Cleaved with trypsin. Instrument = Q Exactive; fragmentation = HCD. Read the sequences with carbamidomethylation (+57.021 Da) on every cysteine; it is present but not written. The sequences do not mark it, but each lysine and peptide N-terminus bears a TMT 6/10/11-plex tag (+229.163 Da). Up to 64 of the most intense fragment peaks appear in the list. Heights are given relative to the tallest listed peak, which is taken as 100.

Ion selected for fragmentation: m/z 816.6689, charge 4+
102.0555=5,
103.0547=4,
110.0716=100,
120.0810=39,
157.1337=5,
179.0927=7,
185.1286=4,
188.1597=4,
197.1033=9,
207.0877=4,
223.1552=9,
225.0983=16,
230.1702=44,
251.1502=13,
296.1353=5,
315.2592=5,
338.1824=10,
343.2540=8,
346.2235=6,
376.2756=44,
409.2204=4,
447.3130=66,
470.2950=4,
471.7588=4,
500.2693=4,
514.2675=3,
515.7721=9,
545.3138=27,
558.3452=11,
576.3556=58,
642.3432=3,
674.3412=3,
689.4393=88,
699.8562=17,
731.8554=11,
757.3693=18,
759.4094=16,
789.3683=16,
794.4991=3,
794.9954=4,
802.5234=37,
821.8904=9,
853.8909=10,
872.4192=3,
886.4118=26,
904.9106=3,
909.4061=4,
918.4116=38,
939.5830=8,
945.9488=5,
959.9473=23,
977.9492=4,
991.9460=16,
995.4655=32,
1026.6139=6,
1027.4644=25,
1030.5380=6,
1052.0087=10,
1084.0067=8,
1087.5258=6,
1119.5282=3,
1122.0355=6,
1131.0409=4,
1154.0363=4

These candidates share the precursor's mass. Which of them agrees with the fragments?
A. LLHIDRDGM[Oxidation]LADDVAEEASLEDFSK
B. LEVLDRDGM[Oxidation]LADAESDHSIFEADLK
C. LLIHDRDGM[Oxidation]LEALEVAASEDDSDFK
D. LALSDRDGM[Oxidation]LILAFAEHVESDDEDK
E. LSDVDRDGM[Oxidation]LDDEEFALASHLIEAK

Select E (LSDVDRDGM[Oxidation]LDDEEFALASHLIEAK).

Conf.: almost certain
Ions assigned: immonium E (102.0555), immonium H (110.0716), immonium F (120.0810), AL-28 internal (157.1337), AL internal (185.1286), SH-28 internal (197.1033), SH-18 internal (207.0877), HL-28 internal (223.1552), SH internal (225.0983), intact tag (230.1702), HL internal (251.1502), ASH internal (296.1353), a1 (315.2592), SHL internal (338.1824), b1 (343.2540), y1 (376.2756), LASH internal (409.2204), y2 (447.3130), y6^2+ (470.2950), b7^2+ (515.7721), b3 (545.3138), y3-18 (558.3452), y3 (576.3556), b10^2+ (674.3412), y4 (689.4393), b11^2+ (731.8554), b5 (759.4094), b12^2+ (789.3683), y5 (802.5234), b13^2+ (853.8909), b14-18^2+ (909.4061), b14^2+ (918.4116), y6 (939.5830), b15^2+ (991.9460), y7 (1026.6139), b16^2+ (1027.4644), b7 (1030.5380), b17^2+ (1084.0067), b18^2+ (1119.5282), b19-18^2+ (1154.0363)